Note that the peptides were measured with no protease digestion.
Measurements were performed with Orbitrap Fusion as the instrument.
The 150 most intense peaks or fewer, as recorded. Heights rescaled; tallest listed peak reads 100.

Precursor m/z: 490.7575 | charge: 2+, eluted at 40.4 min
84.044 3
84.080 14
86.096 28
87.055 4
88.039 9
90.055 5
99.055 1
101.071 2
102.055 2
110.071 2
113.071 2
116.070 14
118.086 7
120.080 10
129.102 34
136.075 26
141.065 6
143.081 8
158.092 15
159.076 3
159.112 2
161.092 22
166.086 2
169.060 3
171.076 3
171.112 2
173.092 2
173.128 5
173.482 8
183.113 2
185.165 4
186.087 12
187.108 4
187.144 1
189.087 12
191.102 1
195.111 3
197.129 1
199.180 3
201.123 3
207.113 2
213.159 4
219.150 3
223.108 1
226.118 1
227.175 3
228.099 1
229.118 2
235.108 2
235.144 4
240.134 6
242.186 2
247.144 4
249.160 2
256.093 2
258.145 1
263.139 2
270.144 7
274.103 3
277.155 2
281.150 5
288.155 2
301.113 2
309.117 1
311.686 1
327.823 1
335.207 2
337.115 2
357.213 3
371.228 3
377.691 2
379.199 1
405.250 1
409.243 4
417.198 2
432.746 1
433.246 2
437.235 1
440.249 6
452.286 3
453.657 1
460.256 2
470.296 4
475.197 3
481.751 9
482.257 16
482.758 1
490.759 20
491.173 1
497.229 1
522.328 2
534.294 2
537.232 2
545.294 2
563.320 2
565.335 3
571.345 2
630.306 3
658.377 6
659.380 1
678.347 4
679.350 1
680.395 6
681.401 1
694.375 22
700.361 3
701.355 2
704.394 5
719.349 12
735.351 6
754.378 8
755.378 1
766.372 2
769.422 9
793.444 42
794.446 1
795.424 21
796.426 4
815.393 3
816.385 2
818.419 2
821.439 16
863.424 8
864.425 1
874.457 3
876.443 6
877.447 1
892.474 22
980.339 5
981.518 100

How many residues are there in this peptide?
The peptide has 9 residues.

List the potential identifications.
NADGTIKYV
Assignment confidence: confident

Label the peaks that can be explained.
ion	m/z
y1	118.09
y2	281.15
y3	409.24
y4	522.33
y6	680.40
y7	795.42
b2	186.09
b3	301.11
b7	700.36
b8	863.42
y2-H2O	263.14
b2-NH3	169.06
a1	87.06
a2	158.09
p-H2O^2	481.75
p^2	490.76
internal DGT-H2O	256.09
internal DGT	274.10
internal IKY	405.25
Imm-K-NH3	84.08
Imm-L/I	86.10
Imm-D	88.04
Imm-Y	136.08
y6 isotope	681.40
y7 isotope	796.43
b8 isotope	864.43

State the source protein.
Unconventional myosin-IXb (MYO9B, Q13459), residues 113 to 121.

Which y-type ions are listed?
y1, y2, y3, y4, y6 and y7.